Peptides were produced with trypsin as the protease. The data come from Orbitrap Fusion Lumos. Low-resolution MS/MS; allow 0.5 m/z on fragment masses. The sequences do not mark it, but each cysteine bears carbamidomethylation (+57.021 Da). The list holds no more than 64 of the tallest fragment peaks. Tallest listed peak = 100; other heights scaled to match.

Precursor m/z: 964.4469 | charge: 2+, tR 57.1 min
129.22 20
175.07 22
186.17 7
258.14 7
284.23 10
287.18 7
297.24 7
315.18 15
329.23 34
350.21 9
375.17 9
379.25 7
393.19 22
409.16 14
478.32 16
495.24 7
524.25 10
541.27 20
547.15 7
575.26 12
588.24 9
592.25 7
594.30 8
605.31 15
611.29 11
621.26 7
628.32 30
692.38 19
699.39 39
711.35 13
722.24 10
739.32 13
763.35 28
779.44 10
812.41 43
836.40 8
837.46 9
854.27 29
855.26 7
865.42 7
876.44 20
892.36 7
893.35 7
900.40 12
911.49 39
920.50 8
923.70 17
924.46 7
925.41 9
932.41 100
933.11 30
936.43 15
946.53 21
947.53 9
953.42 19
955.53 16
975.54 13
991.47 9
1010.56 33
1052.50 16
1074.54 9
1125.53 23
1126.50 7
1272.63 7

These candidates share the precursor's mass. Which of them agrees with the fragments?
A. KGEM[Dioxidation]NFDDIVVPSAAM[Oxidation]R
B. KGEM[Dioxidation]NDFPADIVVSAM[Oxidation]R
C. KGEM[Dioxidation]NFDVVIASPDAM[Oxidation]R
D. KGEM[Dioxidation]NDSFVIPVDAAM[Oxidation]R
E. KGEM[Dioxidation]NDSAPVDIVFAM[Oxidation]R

Option C.

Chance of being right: 0.90
Marked peaks: y1 175.07; y3 393.19; y5 605.31; y6 692.38; y7 763.35; y8 876.44; y9 975.54; y10 1074.54; y16++ 900.40; b2 186.17; b3 315.18; b4 478.32; b5 592.25; b6 739.32; b7 854.27; b8 953.42; b9 1052.50; y3-H2O 375.17; y5-NH3 588.24; b3-H2O 297.24; b5-NH3 575.26; b6-NH3 722.24; b7-H2O 836.40; b7-NH3 837.46; b8-NH3 936.43; a3 287.18; a6 711.35; a8 925.41; precursor-H2O++ 955.53; b7 isotope 855.26